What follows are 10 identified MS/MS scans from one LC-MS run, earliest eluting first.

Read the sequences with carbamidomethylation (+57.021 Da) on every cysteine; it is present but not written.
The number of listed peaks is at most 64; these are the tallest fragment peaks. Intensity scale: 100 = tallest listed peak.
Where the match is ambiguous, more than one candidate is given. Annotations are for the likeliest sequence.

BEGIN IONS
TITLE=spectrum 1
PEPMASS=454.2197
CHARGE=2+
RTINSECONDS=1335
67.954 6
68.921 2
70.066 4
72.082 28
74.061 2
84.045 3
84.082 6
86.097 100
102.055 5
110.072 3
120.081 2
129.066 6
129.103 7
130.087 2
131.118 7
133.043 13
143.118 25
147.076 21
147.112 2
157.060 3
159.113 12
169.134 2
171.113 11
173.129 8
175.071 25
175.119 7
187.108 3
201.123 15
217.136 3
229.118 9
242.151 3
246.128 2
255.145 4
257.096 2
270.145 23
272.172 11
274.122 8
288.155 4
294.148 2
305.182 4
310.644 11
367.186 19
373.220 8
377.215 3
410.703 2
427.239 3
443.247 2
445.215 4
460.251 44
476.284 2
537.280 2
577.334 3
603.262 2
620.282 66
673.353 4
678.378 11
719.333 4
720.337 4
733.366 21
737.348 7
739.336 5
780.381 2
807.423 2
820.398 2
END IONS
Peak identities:
y1 +R: 175.119
y2 +P: 272.172
y3 +T: 373.220
y4 +S: 460.251
y5 +C: 620.282
y5²⁺: 310.644
y6 +L: 733.366
y6²⁺: 367.186
y7 +S: 820.398
y7²⁺: 410.703
b2 +SS: 175.071
b3 +L: 288.155
y2-NH3: 255.145
b2-H2O: 157.060
b3-H2O: 270.145
a2: 147.076
prec-H2O²⁺: 445.215
SL-CO internal: 173.129
SL internal: 201.123
LC-CO internal: 246.128
LC internal: 274.122
imm. P: 70.066
imm. T: 74.061
imm. L/I: 86.097
imm. C(cam): 133.043
Rank 1: SSLCSTPR (0.99)
Precursor neutral mass: 906.425 Da; Residues whose order the peaks leave open: none

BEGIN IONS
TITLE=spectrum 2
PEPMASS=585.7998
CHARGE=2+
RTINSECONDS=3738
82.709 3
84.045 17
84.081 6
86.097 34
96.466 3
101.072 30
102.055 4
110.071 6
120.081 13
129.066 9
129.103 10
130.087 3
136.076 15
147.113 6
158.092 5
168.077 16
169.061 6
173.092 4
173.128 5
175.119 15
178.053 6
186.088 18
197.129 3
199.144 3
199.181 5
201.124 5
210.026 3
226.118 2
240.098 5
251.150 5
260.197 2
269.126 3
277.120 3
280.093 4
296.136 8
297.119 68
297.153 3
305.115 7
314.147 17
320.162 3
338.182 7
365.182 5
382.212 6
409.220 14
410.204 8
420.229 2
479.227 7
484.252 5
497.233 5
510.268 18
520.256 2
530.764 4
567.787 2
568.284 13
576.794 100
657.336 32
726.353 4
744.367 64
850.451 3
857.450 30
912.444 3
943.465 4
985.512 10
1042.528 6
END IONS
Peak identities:
y1 +R: 175.119
y2 +Y: 338.182
y3 +A: 409.220
y4 +T: 510.268
y5 +F: 657.336
y6 +S: 744.367
y7 +L: 857.450
y8 +Q: 985.512
y9 +G: 1042.528
b2 +QG: 186.088
b3 +Q: 314.147
y5-H2O²⁺: 320.162
y6-H2O: 726.353
y8-H2O²⁺: 484.252
b2-H2O: 168.077
b2-NH3: 169.061
b3-H2O: 296.136
b3-NH3: 297.119
b4-NH3: 410.204
b5-NH3: 497.233
a1: 101.072
a2: 158.092
prec-H2O²⁺: 576.794
TA internal: 173.092
LS-CO internal: 173.128
LS internal: 201.124
imm. Q-NH3: 84.045
imm. L/I: 86.097
imm. F: 120.081
imm. Y: 136.076
Rank 1: QGQLSFTAYR (0.99)
Precursor neutral mass: 1169.585 Da; Residues whose order the peaks leave open: none

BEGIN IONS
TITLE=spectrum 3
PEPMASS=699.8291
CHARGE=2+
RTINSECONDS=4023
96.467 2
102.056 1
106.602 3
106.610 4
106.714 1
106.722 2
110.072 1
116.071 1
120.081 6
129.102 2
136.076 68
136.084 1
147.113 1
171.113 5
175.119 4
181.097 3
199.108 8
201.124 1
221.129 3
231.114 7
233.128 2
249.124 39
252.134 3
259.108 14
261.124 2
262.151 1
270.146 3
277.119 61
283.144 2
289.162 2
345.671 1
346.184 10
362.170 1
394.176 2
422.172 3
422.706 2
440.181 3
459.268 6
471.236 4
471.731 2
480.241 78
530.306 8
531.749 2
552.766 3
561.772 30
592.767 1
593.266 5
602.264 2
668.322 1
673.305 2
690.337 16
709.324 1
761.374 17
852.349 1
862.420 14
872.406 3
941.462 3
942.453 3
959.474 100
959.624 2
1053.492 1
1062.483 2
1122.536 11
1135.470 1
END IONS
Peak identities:
y1 +R: 175.119
y2 +N: 289.162
y3 +G: 346.184
y4 +L: 459.268
y5 +A: 530.306
y6 +C: 690.337
y6²⁺: 345.671
y7 +A: 761.374
y8 +T: 862.420
y9 +P: 959.474
y9²⁺: 480.241
y10 +Y: 1122.536
y10²⁺: 561.772
b2 +EF: 277.119
b3 +Y: 440.181
b6 +PTA: 709.324
y6-NH3: 673.305
y8-H2O²⁺: 422.706
y9-H2O: 941.462
y9-NH3: 942.453
y9-H2O²⁺: 471.236
y9-NH3²⁺: 471.731
y10-H2O²⁺: 552.766
b2-H2O: 259.108
b3-H2O: 422.172
a1: 102.056
a2: 249.124
LG internal: 171.113
PT-H2O internal: 181.097
PT internal: 199.108
YP-CO internal: 233.128
PTA-H2O internal: 252.134
YP internal: 261.124
PTA internal: 270.146
YPT internal: 362.170
imm. F: 120.081
imm. Y: 136.076
Rank 1: EFYPTACALGNR (0.99)
Precursor neutral mass: 1397.644 Da; Residues whose order the peaks leave open: E1-F2

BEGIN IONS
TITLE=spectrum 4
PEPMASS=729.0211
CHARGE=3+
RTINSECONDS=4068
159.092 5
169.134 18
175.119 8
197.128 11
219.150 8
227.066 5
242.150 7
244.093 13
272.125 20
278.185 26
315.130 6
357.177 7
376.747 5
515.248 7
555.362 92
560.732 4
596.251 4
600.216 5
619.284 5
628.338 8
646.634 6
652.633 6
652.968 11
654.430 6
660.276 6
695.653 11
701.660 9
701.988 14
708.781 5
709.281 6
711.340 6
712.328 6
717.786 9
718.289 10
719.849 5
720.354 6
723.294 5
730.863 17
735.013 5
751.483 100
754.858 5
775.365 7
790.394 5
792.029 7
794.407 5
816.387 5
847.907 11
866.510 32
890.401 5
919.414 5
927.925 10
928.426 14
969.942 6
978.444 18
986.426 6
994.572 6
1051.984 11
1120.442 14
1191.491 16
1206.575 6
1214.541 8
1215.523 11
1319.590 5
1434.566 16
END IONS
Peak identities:
y1 +R: 175.119
y5: 555.362
y5²⁺: 278.185
y6 +V: 654.430
y7 +P: 751.483
y8 +D: 866.510
y9 +Q: 994.572
b5: 515.248
b6 +L: 628.338
b7 +M[Oxidation]: 775.365
b8 +D: 890.401
b10 +DD: 1120.442
b10²⁺: 560.732
b11 +A: 1191.491
b11²⁺: 596.251
b12²⁺ +Q: 660.276
b13 +D: 1434.566
b13²⁺: 717.786
b13-H2O²⁺: 708.781
b13-NH3²⁺: 709.281
PV-CO internal: 169.134
PV internal: 197.128
QD internal: 244.093
DAQ internal: 315.130
b13²⁺ isotope: 718.289
Rank 1: AKGEELM[Oxidation]DDDAQDPVPAIVR (0.99)
Precursor neutral mass: 2184.041 Da; Residues whose order the peaks leave open: A1-E5, P16-V19

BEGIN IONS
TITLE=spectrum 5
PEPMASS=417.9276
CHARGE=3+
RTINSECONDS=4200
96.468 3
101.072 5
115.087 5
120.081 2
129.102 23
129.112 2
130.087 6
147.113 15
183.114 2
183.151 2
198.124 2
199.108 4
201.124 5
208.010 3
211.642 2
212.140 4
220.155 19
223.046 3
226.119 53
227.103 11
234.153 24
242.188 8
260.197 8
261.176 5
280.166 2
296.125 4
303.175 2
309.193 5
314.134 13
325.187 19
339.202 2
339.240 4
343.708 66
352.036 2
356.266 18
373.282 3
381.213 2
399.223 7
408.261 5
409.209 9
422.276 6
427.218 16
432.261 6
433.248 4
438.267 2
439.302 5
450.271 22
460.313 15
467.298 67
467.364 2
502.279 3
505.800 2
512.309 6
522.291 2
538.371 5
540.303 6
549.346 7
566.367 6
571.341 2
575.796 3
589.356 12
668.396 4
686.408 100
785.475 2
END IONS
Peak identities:
y1 +K: 147.113
y2 +L: 260.197
y3 +I: 373.282
y4 +S: 460.313
y5 +E: 589.356
y6 +P: 686.408
y6²⁺: 343.708
y7 +V: 785.475
y9²⁺ +PQ: 505.800
b2 +KL: 242.188
b3 +P: 339.240
b4 +Q: 467.298
b4²⁺: 234.153
b5 +V: 566.367
y1-H2O: 129.102
y1-NH3: 130.087
y5-H2O: 571.341
y6-H2O: 668.396
b4-NH3: 450.271
b5-NH3: 549.346
a4: 439.302
a5: 538.371
SI-H2O internal: 183.114
PQ-CO internal: 198.124
PE-CO internal: 199.108
SI internal: 201.124
PQ internal: 226.119
PE internal: 227.103
PES-H2O internal: 296.125
PES internal: 314.134
PQV internal: 325.187
LPQ internal: 339.202
PESI internal: 427.218
PESIL internal: 540.303
imm. Q: 101.072
Rank 1: KLPQVPESILK (0.99)
Precursor neutral mass: 1250.761 Da; Residues whose order the peaks leave open: K1-L2

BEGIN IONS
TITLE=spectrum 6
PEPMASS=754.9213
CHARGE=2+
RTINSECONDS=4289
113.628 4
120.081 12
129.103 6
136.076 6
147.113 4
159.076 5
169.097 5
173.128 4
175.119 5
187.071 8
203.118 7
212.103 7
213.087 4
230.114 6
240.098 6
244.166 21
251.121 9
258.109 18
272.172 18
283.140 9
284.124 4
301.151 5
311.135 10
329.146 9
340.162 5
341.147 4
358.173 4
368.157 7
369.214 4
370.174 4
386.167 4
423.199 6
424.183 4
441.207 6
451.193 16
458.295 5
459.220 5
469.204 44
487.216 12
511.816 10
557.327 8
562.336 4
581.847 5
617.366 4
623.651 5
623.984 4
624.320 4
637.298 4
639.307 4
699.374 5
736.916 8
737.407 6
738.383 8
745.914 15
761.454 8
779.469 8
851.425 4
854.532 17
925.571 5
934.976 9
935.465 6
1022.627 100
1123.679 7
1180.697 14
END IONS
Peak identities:
y1 +K: 147.113
y2 +P: 244.166
y4 +TL: 458.295
y8: 854.532
y9 +A: 925.571
y10 +P: 1022.627
y10²⁺: 511.816
y11 +T: 1123.679
y11²⁺: 562.336
y12 +G: 1180.697
b2 +EG: 187.071
b3 +A: 258.109
b4 +A: 329.146
b5 +G: 386.167
b6 +T: 487.216
b10: 851.425
y1-H2O: 129.103
y12-H2O²⁺: 581.847
y13-H2O²⁺: 617.366
b3-H2O: 240.098
b4-H2O: 311.135
b5-H2O: 368.157
b6-H2O: 469.204
b8-H2O: 637.298
a2: 159.076
a3: 230.114
a4: 301.151
a5: 358.173
a6: 459.220
prec-H2O²⁺: 745.914
PA internal: 169.097
APVT internal: 369.214
Rank 1: EGAAGTPAPVTVTLPK (0.99)
Precursor neutral mass: 1507.828 Da; Residues whose order the peaks leave open: E1-G2, P9-V10, T11-V12, T13-L14

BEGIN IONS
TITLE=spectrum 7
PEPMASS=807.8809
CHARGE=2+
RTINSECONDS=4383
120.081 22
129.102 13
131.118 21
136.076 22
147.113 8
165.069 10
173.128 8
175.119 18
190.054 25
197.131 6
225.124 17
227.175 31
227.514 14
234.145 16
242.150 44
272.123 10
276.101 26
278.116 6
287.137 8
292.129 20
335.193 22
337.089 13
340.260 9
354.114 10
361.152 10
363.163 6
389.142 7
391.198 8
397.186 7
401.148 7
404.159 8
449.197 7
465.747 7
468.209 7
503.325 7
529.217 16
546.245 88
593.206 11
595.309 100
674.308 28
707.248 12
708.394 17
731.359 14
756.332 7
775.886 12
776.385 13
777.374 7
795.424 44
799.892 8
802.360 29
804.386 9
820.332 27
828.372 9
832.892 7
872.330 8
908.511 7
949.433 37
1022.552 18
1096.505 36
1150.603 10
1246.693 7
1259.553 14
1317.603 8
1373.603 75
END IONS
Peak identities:
y1 +R: 175.119
y3 +CN: 449.197
y4 +P: 546.245
y5 +Q: 674.308
y6 +Q: 802.360
y7 +F: 949.433
y8 +F: 1096.505
y9 +Y: 1259.553
y11 +GG: 1373.603
b2 +LQ: 242.150
y4-NH3: 529.217
b2-NH3: 225.124
GGY internal: 278.116
imm. F: 120.081
imm. Y: 136.076
Rank 1: LQGGYFFQQPCNR (0.99)
Precursor neutral mass: 1613.747 Da; Residues whose order the peaks leave open: L1-Q2, C11-N12

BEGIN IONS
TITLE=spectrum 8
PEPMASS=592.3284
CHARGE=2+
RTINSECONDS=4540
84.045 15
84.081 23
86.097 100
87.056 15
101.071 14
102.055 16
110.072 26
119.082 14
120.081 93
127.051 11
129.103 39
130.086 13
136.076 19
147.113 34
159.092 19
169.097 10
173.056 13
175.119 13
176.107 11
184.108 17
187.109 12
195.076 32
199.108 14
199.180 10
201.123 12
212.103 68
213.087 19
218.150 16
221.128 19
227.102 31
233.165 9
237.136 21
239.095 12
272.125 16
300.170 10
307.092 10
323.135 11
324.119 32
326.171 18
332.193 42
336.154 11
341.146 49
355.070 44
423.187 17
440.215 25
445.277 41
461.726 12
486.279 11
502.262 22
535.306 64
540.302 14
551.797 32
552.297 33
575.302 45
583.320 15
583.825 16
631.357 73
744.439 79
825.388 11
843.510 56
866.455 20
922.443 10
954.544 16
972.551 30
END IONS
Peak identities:
y1 +K: 147.113
y2 +A: 218.150
y3 +N: 332.193
y4 +I: 445.277
y5 +W: 631.357
y6 +I: 744.439
y7 +V: 843.510
y8 +E: 972.551
y9²⁺ +P: 535.306
b2 +NP: 212.103
b3 +E: 341.146
b4 +V: 440.215
y1-H2O: 129.103
y1-NH3: 130.086
y2-NH3: 201.123
y8-H2O: 954.544
b2-NH3: 195.076
b3-H2O: 323.135
b3-NH3: 324.119
b4-NH3: 423.187
a1: 87.056
a2: 184.108
prec-H2O²⁺: 583.320
PE-CO internal: 199.108
PE internal: 227.102
IW internal: 300.170
PEV internal: 326.171
imm. E-H2O: 84.045
imm. K-NH3: 84.081
imm. L/I: 86.097
imm. E: 102.055
imm. W: 159.092
prec-H2O²⁺ isotope: 583.825
Rank 1: NPEVIWINAK (0.99)
Precursor neutral mass: 1182.642 Da; Residues whose order the peaks leave open: none

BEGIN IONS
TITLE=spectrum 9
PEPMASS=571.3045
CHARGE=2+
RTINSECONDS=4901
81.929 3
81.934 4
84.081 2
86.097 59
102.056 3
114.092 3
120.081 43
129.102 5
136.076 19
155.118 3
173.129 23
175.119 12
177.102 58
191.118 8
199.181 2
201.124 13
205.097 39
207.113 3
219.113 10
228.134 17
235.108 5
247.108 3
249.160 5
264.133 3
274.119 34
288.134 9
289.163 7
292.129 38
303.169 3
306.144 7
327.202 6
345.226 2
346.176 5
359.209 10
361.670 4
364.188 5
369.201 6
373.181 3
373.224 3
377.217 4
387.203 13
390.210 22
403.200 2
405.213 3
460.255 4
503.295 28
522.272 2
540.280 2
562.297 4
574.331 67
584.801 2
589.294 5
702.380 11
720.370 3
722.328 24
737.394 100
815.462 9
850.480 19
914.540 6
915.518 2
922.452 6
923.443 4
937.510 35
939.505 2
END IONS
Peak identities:
y1 +R: 175.119
y2 +N: 289.163
y3 +T: 390.210
y4 +L: 503.295
y5 +A: 574.331
y6 +Y: 737.394
y6²⁺: 369.201
y7 +L: 850.480
y8 +S: 937.510
b2 +GF: 205.097
b3 +S: 292.129
b4 +L: 405.213
y3-NH3: 373.181
y6-NH3: 720.370
y8-H2O²⁺: 460.255
b3-H2O: 274.119
b4-H2O: 387.203
a2: 177.102
a3: 264.133
a4: 377.217
prec-H2O²⁺: 562.297
SL-CO internal: 173.129
SL internal: 201.124
FS-CO internal: 207.113
FS internal: 235.108
SLY-H2O internal: 346.176
SLY internal: 364.188
imm. L/I: 86.097
imm. F: 120.081
imm. Y: 136.076
Rank 1: GFSLYALTNR (0.99)
Precursor neutral mass: 1140.594 Da; Residues whose order the peaks leave open: G1-F2

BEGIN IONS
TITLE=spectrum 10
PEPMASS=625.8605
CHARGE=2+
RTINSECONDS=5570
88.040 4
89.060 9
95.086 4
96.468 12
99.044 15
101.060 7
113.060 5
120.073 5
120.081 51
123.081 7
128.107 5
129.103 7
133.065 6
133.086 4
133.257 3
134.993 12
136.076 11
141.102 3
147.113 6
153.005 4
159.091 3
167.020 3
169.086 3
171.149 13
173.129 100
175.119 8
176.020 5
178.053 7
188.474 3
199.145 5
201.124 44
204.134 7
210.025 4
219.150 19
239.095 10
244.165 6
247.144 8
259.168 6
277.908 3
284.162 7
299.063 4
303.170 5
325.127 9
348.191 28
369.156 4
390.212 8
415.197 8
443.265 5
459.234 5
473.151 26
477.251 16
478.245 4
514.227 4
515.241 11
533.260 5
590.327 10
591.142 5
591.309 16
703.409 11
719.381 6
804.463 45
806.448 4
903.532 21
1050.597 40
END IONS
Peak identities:
y1 +K: 147.113
y2 +G: 204.134
y3 +W: 390.212
y4 +S: 477.251
y5 +L: 590.327
y6 +L: 703.409
y7 +T: 804.463
y8 +V: 903.532
y9 +F: 1050.597
b2 +SI: 201.124
b3 +F: 348.191
y1-H2O: 129.103
y4-H2O: 459.234
y8-H2O²⁺: 443.265
a2: 173.129
FV-CO internal: 219.150
FV internal: 247.144
imm. F: 120.081
imm. W: 159.091
Rank 1: SIFVTLLSWGK (0.99)
Precursor neutral mass: 1249.706 Da; Residues whose order the peaks leave open: S1-I2

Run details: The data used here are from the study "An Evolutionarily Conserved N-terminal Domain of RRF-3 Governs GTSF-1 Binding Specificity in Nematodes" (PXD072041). The study's record names Caenorhabditis briggsae and Pristionchus pacificus. The study tests whether the nematode GTSF-1 binds the RNA-dependent RNA polymerase RRF-3, rather than PIWI, across nematode species, and maps the binding domain. Immunoprecipitation with mass spectrometry of GTSF-1 from gravid adult lysates of C. briggsae and P. pacificus was compared with rabbit IgG control pull-downs or gtsf-1 deletion animals, with 4 biological replicates. Sample details: material: whole animals (gravid adults); genotype: wild type; treatment: IgG control (rabbit IgG); time: adult; extract: immunoprecipitation. The peptides result from digestion with trypsin. Acquisition: HCD on Q Exactive Plus.